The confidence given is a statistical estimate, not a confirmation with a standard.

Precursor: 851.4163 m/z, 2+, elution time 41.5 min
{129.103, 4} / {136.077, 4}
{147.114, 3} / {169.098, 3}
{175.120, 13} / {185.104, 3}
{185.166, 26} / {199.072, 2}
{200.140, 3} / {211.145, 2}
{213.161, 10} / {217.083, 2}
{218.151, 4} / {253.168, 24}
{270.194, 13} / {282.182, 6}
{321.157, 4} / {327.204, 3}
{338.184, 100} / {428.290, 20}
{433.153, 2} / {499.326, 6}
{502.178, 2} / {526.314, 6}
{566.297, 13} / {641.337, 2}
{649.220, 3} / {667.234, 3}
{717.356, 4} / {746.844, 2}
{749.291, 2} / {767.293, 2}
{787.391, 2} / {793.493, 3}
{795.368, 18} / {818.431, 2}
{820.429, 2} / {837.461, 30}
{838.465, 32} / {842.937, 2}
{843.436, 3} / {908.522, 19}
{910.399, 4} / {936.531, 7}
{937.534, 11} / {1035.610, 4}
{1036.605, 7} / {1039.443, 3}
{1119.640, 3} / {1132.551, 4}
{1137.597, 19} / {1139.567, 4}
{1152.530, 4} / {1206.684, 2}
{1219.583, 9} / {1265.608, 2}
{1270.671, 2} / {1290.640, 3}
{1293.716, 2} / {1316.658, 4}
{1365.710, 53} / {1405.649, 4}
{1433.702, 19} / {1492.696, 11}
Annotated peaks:
| m/z | ion |
|---|---|
| 175.120 | y1 |
| 526.314 | y4 |
| 641.337 | y5 |
| 837.461 | y7 |
| 936.531 | y8 |
| 1035.610 | y9 |
| 217.083 | b2 |
| 433.153 | b4 |
| 667.234 | b6 |
| 270.194 | y2-H2O |
| 820.429 | y7-NH3 |
| 199.072 | b2-H2O |
| 502.178 | b5-H2O |
| 649.220 | b6-H2O |
| 838.465 | y7 iso1 |
Proposed sequence: DTDTSM(+15.99)VVPVDTHIR, probable
Theoretical neutral mass: 1700.8039 Da
Precursor error: +8.3 ppm
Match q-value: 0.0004
Protein match: Cytochrome c oxidase subunit 2 (COX2, P00410)
Protein positions: 162-176
Protein's organism: Saccharomyces cerevisiae
Measured neutral mass: 1700.818 Da
Specificity: one end was not made by the enzyme
Residues the ladder does not order: D1-T2, D3-T4, S5-M6, P9-V10, T12-I14

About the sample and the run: Organism: Saccharomyces cerevisiae. Percoll-gradient purified mitochondria from YPGlyA-grown cells, guanidine lysis, acetone precipitation, tryptic digestion; Evosep One with Orbitrap Exploris 480, DDA positive mode; searches include phosphoadenosine (HKSTY) and phosphorylation variable modifications. Conditions of this sample: material: mitochondria; genotype: fmp40 deletion; method: Orbitrap Exploris 480, DDA positive mode. Peptides were generated by digestion with trypsin. The experiment used HCD for fragmentation.